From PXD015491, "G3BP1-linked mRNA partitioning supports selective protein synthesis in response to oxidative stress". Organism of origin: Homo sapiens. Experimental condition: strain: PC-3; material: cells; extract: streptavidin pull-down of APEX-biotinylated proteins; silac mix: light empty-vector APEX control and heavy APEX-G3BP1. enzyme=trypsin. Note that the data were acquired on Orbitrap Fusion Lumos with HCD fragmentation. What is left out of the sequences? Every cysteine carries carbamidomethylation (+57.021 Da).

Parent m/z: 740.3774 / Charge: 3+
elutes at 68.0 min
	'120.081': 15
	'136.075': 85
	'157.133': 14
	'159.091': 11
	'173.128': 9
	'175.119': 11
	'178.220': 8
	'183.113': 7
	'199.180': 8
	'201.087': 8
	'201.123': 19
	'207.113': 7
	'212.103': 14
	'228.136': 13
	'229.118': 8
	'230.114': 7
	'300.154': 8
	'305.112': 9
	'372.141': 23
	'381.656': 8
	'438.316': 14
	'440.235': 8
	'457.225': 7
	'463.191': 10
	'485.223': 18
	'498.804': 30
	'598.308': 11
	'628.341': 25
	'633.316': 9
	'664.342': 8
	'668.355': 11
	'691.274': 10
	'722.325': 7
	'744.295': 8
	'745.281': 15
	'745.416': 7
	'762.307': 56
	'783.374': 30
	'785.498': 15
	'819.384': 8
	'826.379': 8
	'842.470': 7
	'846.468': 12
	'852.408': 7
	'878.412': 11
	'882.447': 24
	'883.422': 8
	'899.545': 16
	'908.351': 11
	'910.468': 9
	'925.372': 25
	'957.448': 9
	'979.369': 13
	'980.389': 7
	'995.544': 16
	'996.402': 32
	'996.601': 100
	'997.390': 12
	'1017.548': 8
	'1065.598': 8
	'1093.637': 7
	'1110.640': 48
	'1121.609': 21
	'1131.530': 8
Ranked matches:
#1 NPDGGSYAYAINPNSFILGLK(+8.01)	0.99
Theoretical neutral mass: 2218.1150 Da
Precursor mass error: -2.1 ppm
Cleavages seen: 11 of 20
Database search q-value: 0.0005
Source protein: 2'-5'-oligoadenylate synthase-like protein (OASL, Q15646)
Measured neutral mass: 2218.110 Da
Stretches of unproven order: N1-P2, D3-S6, S15-I17, L18-K21
Fragment assignments:
mz,ion
120.081,immonium F
136.075,immonium Y
212.103,b2
228.136,int IN
438.316,y4
498.804,y9++
691.274,b7
744.295,b8-H2O
745.281,b8-NH3
762.307,b8
785.498,y7
846.468,y15++
899.545,y8
908.351,b9-NH3
925.372,b9
979.369,b10-NH3
996.402,b10
996.601,y9
1110.640,y10